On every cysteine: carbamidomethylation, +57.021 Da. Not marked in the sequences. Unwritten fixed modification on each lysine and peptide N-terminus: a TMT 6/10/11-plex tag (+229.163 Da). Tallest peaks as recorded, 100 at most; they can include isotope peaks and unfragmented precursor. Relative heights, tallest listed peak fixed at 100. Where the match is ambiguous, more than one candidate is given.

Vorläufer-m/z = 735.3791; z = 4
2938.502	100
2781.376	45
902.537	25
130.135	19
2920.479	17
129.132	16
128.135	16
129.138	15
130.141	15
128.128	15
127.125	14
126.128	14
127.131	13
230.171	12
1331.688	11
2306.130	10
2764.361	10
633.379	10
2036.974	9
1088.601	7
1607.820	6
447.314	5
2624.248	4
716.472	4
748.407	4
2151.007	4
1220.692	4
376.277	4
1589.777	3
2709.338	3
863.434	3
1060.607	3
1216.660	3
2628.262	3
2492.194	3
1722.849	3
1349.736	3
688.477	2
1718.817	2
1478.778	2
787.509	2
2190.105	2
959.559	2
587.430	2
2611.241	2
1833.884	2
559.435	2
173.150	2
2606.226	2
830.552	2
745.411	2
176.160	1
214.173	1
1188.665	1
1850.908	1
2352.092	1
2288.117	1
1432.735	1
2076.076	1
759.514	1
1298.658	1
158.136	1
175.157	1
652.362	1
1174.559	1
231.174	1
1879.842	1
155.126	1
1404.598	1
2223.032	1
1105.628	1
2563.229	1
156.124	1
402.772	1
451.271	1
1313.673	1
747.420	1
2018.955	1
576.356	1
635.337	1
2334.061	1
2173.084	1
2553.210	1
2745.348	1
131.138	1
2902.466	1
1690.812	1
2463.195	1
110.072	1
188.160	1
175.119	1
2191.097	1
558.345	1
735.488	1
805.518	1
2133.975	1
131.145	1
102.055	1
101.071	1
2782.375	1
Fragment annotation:
  101.071 imm Q
  102.055 imm E
  126.128 reporter
  127.125 reporter
  127.131 reporter
  128.128 reporter
  128.135 reporter
  129.132 reporter
  129.138 reporter
  130.135 reporter
  130.141 reporter
  131.138 reporter
  131.145 reporter
  230.171 cleaved tag
  231.174 cleaved tag isotope
  376.277 y1
  447.314 y2
  558.345 y3-18
  559.435 a1
  576.356 y3
  587.430 b1
  633.379 y4
  688.477 a2
  716.472 b2
  748.407 y5
  759.514 a3
  787.509 b3
  863.434 y6
  902.537 b4
  959.559 b5
  1060.607 a6
  1088.601 b6
  1188.665 a7
  1216.660 b7
  1220.692 y7
  1313.673 b8-18
  1331.688 b8
  1349.736 y8
  1478.778 y9
  1589.777 b10
  1607.820 y10
  1690.812 a11
  1718.817 b11
  1722.849 y11
  1833.884 y12-17
  1850.908 y12
  2018.955 y14-18
  2036.974 y14
  2076.076 b12
  2133.975 y15-18
  2173.084 b13-18
  2223.032 y16
  2288.117 b14-18
  2306.130 b14
  2334.061 y17-18
  2352.092 y17
  2492.194 b16
  2563.229 b17
  2938.502 p
Peptide: KEADGEQDEEEKDDGEAK
Reliability: 99%
Modified residues: only the fixed ones | Matched intensity: 77% | Bonds covered: 17 of 17 | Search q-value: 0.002 | From protein: Cell division cycle and apoptosis regulator protein 1 (CCAR1, Q8IX12) | Residues: 606-623 | Residues the ladder does not order: none

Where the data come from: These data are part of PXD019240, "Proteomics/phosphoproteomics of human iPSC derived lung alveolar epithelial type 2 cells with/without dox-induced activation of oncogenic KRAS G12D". Taxonomy: Homo sapiens. The sample: strain: iPSC line with NKX2-1 GFP and SFTPC tdTomato reporters; material: iPSC-derived alveolar epithelial type 2 cells; genotype: doxycycline-inducible KRAS G12D in AAVS1; extract: whole proteome; tmt mix: doxycycline vs vehicle. The protein sample was treated with trypsin for digestion. Instrument | Q Exactive HF-X. Note that fragments of known charge are reported as if singly charged.